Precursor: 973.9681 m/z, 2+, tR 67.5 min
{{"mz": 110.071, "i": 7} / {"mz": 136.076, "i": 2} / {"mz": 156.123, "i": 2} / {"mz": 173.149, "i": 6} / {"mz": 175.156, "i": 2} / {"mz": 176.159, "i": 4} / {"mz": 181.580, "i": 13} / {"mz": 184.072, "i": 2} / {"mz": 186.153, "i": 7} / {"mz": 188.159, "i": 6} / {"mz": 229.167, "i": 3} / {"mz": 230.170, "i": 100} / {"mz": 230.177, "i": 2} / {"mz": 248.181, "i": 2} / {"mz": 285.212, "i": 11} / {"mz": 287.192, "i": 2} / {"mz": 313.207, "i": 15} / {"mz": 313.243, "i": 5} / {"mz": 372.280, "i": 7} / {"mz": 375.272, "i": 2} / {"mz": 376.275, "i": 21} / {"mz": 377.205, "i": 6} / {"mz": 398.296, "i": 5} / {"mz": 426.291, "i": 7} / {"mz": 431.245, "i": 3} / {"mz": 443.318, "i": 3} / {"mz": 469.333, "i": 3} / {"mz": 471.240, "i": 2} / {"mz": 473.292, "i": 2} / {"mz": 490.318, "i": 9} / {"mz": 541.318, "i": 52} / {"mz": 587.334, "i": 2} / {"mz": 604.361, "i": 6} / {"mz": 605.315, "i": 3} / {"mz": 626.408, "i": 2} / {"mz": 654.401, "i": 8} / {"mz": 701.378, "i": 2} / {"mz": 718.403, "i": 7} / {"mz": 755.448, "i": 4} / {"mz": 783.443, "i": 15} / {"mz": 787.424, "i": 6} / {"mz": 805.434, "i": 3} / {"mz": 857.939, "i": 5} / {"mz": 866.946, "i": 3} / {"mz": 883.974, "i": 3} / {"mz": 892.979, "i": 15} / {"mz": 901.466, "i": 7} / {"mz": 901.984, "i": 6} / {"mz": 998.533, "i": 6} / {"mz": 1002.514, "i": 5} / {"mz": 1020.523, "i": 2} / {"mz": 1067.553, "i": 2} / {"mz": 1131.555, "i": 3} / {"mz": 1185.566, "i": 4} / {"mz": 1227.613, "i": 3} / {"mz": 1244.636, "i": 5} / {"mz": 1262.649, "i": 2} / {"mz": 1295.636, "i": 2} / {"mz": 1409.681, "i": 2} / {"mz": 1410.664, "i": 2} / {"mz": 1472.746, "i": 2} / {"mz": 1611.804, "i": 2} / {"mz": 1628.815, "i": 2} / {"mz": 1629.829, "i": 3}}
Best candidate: (+229.16)-M(+15.99)LDLETNS(+79.97)NNNK(+229.16)
Match confidence: likely, 80%
Other contenders: (+229.16)-M(+15.99)LDLET(+79.97)NSNNNK(+229.16) [unlikely, 20%]
Taxon: Plasmodium falciparum
Precursor neutral mass: 1945.922 Da
Assigned peaks (best match):
{{"mz": 110.071, "i": 7} unassigned / {"mz": 136.076, "i": 2} unassigned / {"mz": 156.123, "i": 2} unassigned / {"mz": 173.149, "i": 6} unassigned / {"mz": 175.156, "i": 2} unassigned / {"mz": 176.159, "i": 4} unassigned / {"mz": 181.580, "i": 13} unassigned / {"mz": 184.072, "i": 2} unassigned / {"mz": 186.153, "i": 7} unassigned / {"mz": 188.159, "i": 6} unassigned / {"mz": 229.167, "i": 3} unassigned / {"mz": 230.170, "i": 100} tag ion / {"mz": 230.177, "i": 2} unassigned / {"mz": 248.181, "i": 2} unassigned / {"mz": 285.212, "i": 11} unassigned / {"mz": 287.192, "i": 2} unassigned / {"mz": 313.207, "i": 15} unassigned / {"mz": 313.243, "i": 5} unassigned / {"mz": 372.280, "i": 7} unassigned / {"mz": 375.272, "i": 2} unassigned / {"mz": 376.275, "i": 21} y1 / {"mz": 377.205, "i": 6} b1 / {"mz": 398.296, "i": 5} unassigned / {"mz": 426.291, "i": 7} b2-CH4SO / {"mz": 431.245, "i": 3} unassigned / {"mz": 443.318, "i": 3} unassigned / {"mz": 469.333, "i": 3} unassigned / {"mz": 471.240, "i": 2} unassigned / {"mz": 473.292, "i": 2} y2-NH3 / {"mz": 490.318, "i": 9} y2 / {"mz": 541.318, "i": 52} b3-CH4SO / {"mz": 587.334, "i": 2} y3-NH3 / {"mz": 604.361, "i": 6} y3 / {"mz": 605.315, "i": 3} b3 / {"mz": 626.408, "i": 2} unassigned / {"mz": 654.401, "i": 8} b4-CH4SO / {"mz": 701.378, "i": 2} y4-NH3 / {"mz": 718.403, "i": 7} b4 / {"mz": 755.448, "i": 4} unassigned / {"mz": 783.443, "i": 15} b5-CH4SO / {"mz": 787.424, "i": 6} y5-H3PO4 / {"mz": 805.434, "i": 3} unassigned / {"mz": 857.939, "i": 5} unassigned / {"mz": 866.946, "i": 3} unassigned / {"mz": 883.974, "i": 3} unassigned / {"mz": 892.979, "i": 15} unassigned / {"mz": 901.466, "i": 7} y6-H3PO4 / {"mz": 901.984, "i": 6} unassigned / {"mz": 998.533, "i": 6} b7-CH4SO / {"mz": 1002.514, "i": 5} y7-H3PO4 / {"mz": 1020.523, "i": 2} unassigned / {"mz": 1067.553, "i": 2} unassigned / {"mz": 1131.555, "i": 3} b8-H3PO4 / {"mz": 1185.566, "i": 4} unassigned / {"mz": 1227.613, "i": 3} unassigned / {"mz": 1244.636, "i": 5} y9-H3PO4 / {"mz": 1262.649, "i": 2} unassigned / {"mz": 1295.636, "i": 2} unassigned / {"mz": 1409.681, "i": 2} unassigned / {"mz": 1410.664, "i": 2} unassigned / {"mz": 1472.746, "i": 2} y11-H3PO4 / {"mz": 1611.804, "i": 2} unassigned / {"mz": 1628.815, "i": 2} unassigned / {"mz": 1629.829, "i": 3} unassigned}

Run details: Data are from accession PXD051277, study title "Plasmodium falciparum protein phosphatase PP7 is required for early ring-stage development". Biological source: Plasmodium falciparum 3D7. Proteolytic enzyme: trypsin. Peptides were fragmented with HCD and the spectra were recorded on Orbitrap Eclipse.